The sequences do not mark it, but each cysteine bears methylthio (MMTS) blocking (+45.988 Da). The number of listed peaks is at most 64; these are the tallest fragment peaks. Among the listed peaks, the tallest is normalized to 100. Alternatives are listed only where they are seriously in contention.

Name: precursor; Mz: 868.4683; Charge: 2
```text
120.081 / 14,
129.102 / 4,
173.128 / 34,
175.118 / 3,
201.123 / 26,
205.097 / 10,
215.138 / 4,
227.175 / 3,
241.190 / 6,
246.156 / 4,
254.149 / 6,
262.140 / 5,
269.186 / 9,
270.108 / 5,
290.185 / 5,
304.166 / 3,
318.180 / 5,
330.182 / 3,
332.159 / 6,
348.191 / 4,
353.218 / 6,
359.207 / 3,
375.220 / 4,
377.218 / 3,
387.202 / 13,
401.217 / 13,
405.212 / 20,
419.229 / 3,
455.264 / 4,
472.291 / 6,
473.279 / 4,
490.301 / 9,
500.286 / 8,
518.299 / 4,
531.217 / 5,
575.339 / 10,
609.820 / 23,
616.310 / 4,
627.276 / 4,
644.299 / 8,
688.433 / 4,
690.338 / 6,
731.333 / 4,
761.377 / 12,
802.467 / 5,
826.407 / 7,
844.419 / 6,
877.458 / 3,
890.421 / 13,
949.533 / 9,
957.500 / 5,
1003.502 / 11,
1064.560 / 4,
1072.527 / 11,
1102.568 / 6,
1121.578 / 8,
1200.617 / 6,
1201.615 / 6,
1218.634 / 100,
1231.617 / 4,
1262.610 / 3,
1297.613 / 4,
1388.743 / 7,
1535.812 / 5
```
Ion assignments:
| m/z | ion |
|---|---|
| 120.081 | immonium F |
| 129.102 | y1-H2O |
| 173.128 | a2 |
| 201.123 | b2 |
| 205.097 | internal FG |
| 227.175 | internal LL |
| 262.140 | y2 |
| 270.108 | internal PGD |
| 304.166 | internal VFG |
| 318.180 | internal FGL |
| 330.182 | b3-H2O |
| 348.191 | b3 |
| 375.220 | y3 |
| 377.218 | a4 |
| 387.202 | b4-H2O |
| 405.212 | b4 |
| 490.301 | a5 |
| 500.286 | b5-H2O |
| 518.299 | b5 |
| 531.217 | internal PGDFN |
| 575.339 | y5 |
| 609.820 | y11++ |
| 644.299 | internal PGDFNL |
| 802.467 | y7 |
| 949.533 | y8 |
| 1064.560 | y9 |
| 1121.578 | y10 |
| 1200.617 | y11-H2O |
| 1201.615 | y11-NH3 |
| 1218.634 | y11 |
| 1388.743 | y13 |
| 1535.812 | y14 |
Proposed peptide: TVFGLPGDFNLSLLDK
Match confidence: 99%
Modified residues: none | Monoisotopic mass: 1734.9192 Da | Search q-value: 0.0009 | Observed mass: 1734.922 Da | Order not shown by the fragments: T1-V2, N10-L11, S12-L13, D15-K16

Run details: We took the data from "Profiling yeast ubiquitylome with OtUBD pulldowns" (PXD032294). Biological source: Saccharomyces cerevisiae. Peptides were produced with trypsin as the protease. Which instrument? Q Exactive.